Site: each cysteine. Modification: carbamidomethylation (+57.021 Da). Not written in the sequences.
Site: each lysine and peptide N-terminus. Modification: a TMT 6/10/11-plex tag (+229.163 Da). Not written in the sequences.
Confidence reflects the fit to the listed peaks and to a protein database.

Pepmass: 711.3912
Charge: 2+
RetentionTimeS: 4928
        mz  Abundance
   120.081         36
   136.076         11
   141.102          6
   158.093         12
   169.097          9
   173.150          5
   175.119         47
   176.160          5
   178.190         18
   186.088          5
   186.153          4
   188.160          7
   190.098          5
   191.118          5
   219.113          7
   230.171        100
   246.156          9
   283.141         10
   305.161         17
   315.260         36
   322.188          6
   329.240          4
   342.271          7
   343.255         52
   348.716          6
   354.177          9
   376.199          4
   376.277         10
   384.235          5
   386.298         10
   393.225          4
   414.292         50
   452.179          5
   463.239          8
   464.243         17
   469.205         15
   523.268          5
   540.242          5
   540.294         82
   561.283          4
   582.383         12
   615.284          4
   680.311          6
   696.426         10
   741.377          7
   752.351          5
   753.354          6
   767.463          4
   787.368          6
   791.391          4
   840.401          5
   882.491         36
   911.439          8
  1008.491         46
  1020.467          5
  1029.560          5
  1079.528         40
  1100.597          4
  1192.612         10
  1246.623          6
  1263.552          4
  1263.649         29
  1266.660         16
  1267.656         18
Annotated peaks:
175.119 → y1+
322.188 → y2+
393.225 → y3+
540.294 → y4+
840.401 → y7+
911.439 → y8+
1008.491 → y9+
1079.528 → y10+
343.255 → b1+
414.292 → b2+
582.383 → b4+
696.426 → b5+
767.463 → b6+
882.491 → b7+
1029.560 → b8+
1100.597 → b9+
158.093 → y1-NH3+
305.161 → y2-NH3+
376.199 → y3-NH3+
523.268 → y4-NH3+
315.260 → a1+
386.298 → a2+
141.102 → internal AP-CO
169.097 → internal AP
186.088 → internal AN
191.118 → internal FA-CO
219.113 → internal FA
283.141 → internal PAN
354.177 → internal APAN
469.205 → internal PANAD
120.081 → imm. F
230.171 → tag ion
Proposed peptides:
1. IAPANADFAFR [0.99]
PTMs: only the fixed ones | Monoisotopic mass: 1420.7666 Da | Precursor mass error: +0.9 ppm | Cleavages seen: 10 of 10 | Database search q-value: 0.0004 | From protein: Kallistatin (SERPINA4, P29622) | Organism: Homo sapiens | Order not shown by the fragments: none

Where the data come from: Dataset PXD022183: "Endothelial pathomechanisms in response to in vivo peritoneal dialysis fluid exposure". The sample analysed here came from Homo sapiens. Micro-dissected arteriolar rings lysed in urea/thiourea/CHAPS buffer, FASP tryptic digestion, TMT 10-plex labelling, pooled, high-pH reverse-phase offline fractionation, low-pH nano-LC-MS/MS with data-dependent top-15 HCD on Orbitrap. For digestion, trypsin was used. The instrument in this experiment was Q Exactive; ions were fragmented by HCD.